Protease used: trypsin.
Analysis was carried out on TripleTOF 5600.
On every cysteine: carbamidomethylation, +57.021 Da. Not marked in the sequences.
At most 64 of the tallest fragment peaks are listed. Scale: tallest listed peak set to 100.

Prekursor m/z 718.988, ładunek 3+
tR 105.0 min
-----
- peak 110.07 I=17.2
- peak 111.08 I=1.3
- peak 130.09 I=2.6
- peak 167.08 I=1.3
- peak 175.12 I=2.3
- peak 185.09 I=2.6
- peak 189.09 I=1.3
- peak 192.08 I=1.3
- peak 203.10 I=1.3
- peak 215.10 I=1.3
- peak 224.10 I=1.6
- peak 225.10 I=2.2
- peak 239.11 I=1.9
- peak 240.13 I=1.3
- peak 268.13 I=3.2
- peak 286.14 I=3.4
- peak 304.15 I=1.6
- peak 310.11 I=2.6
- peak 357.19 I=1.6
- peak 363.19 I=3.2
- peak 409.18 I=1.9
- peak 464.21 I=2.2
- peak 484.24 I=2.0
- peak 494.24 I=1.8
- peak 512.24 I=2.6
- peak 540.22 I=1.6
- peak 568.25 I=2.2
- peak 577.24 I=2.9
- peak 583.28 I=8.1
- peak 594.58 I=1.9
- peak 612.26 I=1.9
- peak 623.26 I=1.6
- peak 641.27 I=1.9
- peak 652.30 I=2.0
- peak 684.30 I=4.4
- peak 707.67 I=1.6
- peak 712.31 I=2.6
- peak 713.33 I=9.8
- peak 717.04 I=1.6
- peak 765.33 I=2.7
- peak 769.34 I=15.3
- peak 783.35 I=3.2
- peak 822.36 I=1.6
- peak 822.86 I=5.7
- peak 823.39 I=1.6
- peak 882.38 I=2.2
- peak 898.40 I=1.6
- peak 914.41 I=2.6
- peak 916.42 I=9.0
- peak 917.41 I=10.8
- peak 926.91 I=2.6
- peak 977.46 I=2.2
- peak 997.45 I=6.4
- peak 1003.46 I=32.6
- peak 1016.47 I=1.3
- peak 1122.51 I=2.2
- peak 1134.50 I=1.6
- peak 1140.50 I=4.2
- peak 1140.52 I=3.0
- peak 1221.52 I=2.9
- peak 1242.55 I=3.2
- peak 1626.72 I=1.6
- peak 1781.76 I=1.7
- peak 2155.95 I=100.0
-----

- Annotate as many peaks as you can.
  110.07 (Imm-H), 175.12 (y_1), 185.09 (b_2-H2O), 225.10 (HS internal), 239.11 (TH internal), 286.14 (b_3-H2O), 304.15 (b_3), 310.11 (HGD internal), 363.19 (y_3), 409.18 (HGDV internal), 494.24 (b_5-H2O), 512.24 (b_5), 583.28 (y_5), 684.30 (b_7), 712.31 (y_6), 713.33 (b_14-H2O++), 769.34 (y_7), 783.35 (b_8), 822.36 (y_15++), 882.38 (y_16-NH3++), 898.40 (y_8-H2O), 914.41 (b_9), 916.42 (y_8), 917.41 (y_17-H2O++), 997.45 (b_10-H2O), 1003.46 (y_9), 1122.51 (y_10-H2O), 1134.50 (b_11-H2O), 1140.50 (y_10), 1221.52 (b_12-H2O), 1626.72 (y_15-NH3)

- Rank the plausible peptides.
  1. TTTAHGDVMTHSFGEGYSTR 0.99

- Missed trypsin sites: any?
  None.

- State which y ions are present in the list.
  y1, y3, y5, y6, y7, y8, y9, y10 and y15.

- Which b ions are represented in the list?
  b3, b5, b7, b8 and b9.

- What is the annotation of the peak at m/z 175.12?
  The ion y_1 accounts for m/z 175.12: the last residue (R), charge 1+.